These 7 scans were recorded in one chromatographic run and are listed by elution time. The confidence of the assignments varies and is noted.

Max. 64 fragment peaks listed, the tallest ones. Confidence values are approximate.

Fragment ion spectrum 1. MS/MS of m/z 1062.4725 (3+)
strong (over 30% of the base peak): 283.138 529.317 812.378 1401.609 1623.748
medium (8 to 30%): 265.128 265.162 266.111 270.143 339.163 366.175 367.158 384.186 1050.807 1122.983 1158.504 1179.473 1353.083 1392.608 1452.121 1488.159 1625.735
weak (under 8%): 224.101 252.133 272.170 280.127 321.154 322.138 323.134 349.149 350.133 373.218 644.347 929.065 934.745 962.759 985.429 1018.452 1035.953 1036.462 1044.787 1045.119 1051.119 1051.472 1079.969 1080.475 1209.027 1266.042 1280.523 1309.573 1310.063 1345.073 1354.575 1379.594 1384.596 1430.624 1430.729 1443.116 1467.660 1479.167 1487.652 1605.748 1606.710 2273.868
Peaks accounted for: y2 (272.170), y4 (529.317), y4++ (265.162), y5 (644.347), y16 (1623.748), y16++ (812.378), y20++ (985.429), y21++ (1035.953), y23++ (1122.983), y24++ (1158.504), y25++ (1209.027), y26++ (1266.042), y27++ (1309.573), y28++ (1353.083), y29++ (1401.609), y30++ (1452.121), y31++ (1487.652), b3 (283.138), b4 (384.186), y16-H2O (1605.748), y16-NH3 (1606.710), y29-H2O++ (1392.608), y30-H2O++ (1443.116), b3-H2O (265.128), b3-NH3 (266.111), b4-H2O (366.175), b4-NH3 (367.158), PAT-H2O internal (252.133), PAT internal (270.143), y31++ isotope (1488.159)
Peptide: NPATPSSNTASSTSSGN[Deamidated]GSSSSSTSVAEDTRPR
Probability correct: 0.90
Other possibilities: n/a
Backbone bonds with an ion: 15 of 32 | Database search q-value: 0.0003 | Organism: Phaeodactylum tricornutum | Observed mass: 3184.396 Da

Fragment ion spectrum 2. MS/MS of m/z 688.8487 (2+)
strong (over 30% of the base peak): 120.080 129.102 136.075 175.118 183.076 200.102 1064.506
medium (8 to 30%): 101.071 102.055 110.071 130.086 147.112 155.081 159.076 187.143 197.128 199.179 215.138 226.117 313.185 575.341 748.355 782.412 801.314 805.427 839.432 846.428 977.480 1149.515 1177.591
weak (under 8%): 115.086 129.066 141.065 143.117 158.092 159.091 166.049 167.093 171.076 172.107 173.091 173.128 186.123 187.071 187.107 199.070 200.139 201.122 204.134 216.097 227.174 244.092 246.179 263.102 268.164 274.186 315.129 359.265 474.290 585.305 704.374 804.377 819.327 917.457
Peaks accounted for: y1 (147.112), y2 (246.179), y3 (359.265), y4 (474.290), y5 (575.341), y6 (704.374), y7 (805.427), y8 (977.480), y9 (1064.506), y10 (1177.591), b2 (200.102), b3 (313.185), y1-H2O (129.102), y1-NH3 (130.086), b2-NH3 (183.076), a2 (172.107), imm. Q (101.071), imm. E (102.055)
Peptide: AQLSD[Carbamidomethyl]TETDLVK
Probability correct: 0.90
Other possibilities: n/a
Backbone bonds with an ion: 10 of 11 | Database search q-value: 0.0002 | Organism: Phaeodactylum tricornutum | Observed mass: 1375.683 Da

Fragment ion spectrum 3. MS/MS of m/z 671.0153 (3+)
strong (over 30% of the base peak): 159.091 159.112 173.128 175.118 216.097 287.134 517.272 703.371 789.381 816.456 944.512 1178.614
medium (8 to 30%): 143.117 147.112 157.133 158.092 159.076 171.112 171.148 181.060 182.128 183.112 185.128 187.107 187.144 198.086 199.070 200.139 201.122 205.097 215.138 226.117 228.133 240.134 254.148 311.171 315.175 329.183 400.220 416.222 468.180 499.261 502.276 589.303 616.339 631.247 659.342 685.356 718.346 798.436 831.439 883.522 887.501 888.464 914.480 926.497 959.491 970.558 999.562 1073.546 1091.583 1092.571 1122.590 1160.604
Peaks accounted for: y1 (175.118), y5 (502.276), y6 (589.303), y7 (718.346), y8 (789.381), y10 (959.491), b2 (187.107), b11 (1122.590), y1-NH3 (158.092), b10-H2O++ (517.272), a2 (159.112)
Peptide: SVTFGANKFVAVAESGVGNR with an M+1 precursor
Probability correct: 0.65
Other possibilities: SVTFGAN[Deamidated]KFVAVAESGVGNR, 0.25
The 1 Da shift has two readings: isotope or deamidation.
Organism: Phaeodactylum tricornutum | Observed mass: 2010.024 Da (M+1 peak)

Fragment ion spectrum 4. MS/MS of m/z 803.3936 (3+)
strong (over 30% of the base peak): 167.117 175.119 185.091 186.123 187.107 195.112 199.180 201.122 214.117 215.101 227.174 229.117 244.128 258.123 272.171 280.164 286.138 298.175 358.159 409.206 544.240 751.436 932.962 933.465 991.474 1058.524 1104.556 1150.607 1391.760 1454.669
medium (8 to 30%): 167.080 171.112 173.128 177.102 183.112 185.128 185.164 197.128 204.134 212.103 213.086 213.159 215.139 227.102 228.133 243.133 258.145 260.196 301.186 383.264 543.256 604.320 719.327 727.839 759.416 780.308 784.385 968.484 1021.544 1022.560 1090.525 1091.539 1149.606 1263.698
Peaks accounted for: y7 (780.308), y13 (1454.669), y13++ (727.839), y14++ (784.385), y17++ (932.962), y18++ (968.484), b2 (215.101), b3 (286.138), b5 (543.256), y2-H2O (244.128), y13-NH3++ (719.327), a2 (187.107), a3 (258.145), PSL-H2O internal (280.164), PSL internal (298.175), y17++ isotope (933.465)
Peptide: DVAWAPSLLPNHNIVASC[Carbamidomethyl]AEDK with an M+1 precursor
Probability correct: 0.85
Other possibilities: n/a
Backbone bonds with an ion: 7 of 21 | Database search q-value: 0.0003 | Organism: Phaeodactylum tricornutum | Observed mass: 2407.159 Da (M+1 peak)

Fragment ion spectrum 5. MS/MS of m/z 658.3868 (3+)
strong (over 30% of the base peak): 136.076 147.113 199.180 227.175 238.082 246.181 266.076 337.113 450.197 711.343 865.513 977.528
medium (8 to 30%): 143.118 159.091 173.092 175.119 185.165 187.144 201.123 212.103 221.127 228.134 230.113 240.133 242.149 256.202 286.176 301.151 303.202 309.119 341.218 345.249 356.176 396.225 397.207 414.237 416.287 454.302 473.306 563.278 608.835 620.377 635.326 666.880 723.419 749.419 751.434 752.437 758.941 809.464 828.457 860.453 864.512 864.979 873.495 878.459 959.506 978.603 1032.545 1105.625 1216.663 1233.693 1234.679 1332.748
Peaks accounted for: y1 (147.113), y2 (246.181), y3 (345.249), y4 (416.287), y5 (473.306), y6 (620.377), y7 (749.419), y8 (878.459), y9 (977.528), y10 (1105.625), y11 (1233.693), y12 (1332.748), y12++ (666.880), y13++ (723.419), y14++ (758.941), y15++ (809.464), y16++ (873.495), b2 (227.175), y8-H2O (860.453), y11-NH3 (1216.663), y11-NH3++ (608.835), y16-NH3++ (864.979), b9-NH3 (978.603), a2 (199.180), GAV internal (228.134), TAL internal (286.176), QTA internal (301.151), LVQ internal (341.218), LQTA internal (414.237)
Peptide: ILQTALVQKVEEFGAVVK with an M+1 precursor
Probability correct: 0.99
Other possibilities: n/a
Backbone bonds with an ion: 16 of 17 | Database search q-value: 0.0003 | Organism: Phaeodactylum tricornutum | Observed mass: 1972.139 Da (M+1 peak)

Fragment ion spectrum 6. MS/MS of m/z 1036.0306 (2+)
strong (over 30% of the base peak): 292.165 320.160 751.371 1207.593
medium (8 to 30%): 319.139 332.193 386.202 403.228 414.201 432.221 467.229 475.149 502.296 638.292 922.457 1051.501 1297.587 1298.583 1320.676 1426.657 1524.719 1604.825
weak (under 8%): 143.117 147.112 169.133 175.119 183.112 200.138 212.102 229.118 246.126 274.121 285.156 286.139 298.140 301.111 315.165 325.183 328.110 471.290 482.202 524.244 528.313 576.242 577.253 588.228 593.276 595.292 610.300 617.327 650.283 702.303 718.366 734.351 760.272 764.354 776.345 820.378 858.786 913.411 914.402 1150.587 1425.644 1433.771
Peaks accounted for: y1 (147.112), y3 (332.193), y4 (403.228), y5 (502.296), y6 (617.327), y7 (718.366), y9 (922.457), y10 (1051.501), y12 (1207.593), y13 (1320.676), y14 (1433.771), y16 (1604.825), b2 (320.160), b3 (467.229), b4 (524.244), b5 (638.292), b6 (751.371), y2-H2O (200.138), y3-NH3 (315.165), y4-NH3 (386.202), y12-H2O++ (595.292), b6-NH3 (734.351), a2 (292.165), a5 (610.300), VE internal (229.118), GNI internal (285.156), GVE internal (286.139), FGN internal (319.139), FGNI internal (432.221), YFGN internal (482.202)
Peptide: [Carbamidomethyl]-VYFGNILGVEGFTDVANAK
Probability correct: 0.70
Other possibilities: n/a
Observed mass: 2070.047 Da

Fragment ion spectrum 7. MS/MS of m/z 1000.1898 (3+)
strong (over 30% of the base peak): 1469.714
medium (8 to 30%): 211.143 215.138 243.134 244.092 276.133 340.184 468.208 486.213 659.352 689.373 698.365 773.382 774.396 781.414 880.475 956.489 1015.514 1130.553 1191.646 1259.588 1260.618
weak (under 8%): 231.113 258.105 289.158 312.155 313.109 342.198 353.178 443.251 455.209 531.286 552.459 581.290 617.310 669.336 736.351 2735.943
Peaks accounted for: y2 (289.158), y4 (531.286), y5 (659.352), y6 (773.382), y8 (1015.514), y9 (1130.553), y10 (1259.588), y12 (1469.714), b2 (243.134), b4 (486.213), b6 (698.365), b3-H2O (353.178), b4-H2O (468.208), b5-H2O (581.290), b7-H2O (781.414), b8-H2O (880.475), a2 (215.138), LP internal (211.143), QD internal (244.092), QE internal (258.105), FQ internal (276.133), PLE internal (340.184), VIE internal (342.198), TVIE internal (443.251), PLED internal (455.209)
Peptide: ELQDLVTVIEFQLPLEDEINQELNR with an M+1 precursor
Probability correct: 0.90
Other possibilities: n/a
Backbone bonds with an ion: 11 of 24 | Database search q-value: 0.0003 | Organism: Phaeodactylum tricornutum | Observed mass: 2997.548 Da (M+1 peak)

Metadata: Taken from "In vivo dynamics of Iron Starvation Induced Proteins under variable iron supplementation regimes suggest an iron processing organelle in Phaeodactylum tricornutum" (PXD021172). Sample species: Phaeodactylum tricornutum. Experimental condition: material: cells. Enzymatic digestion was performed using trypsin. Instrument for these spectra: Q Exactive Plus.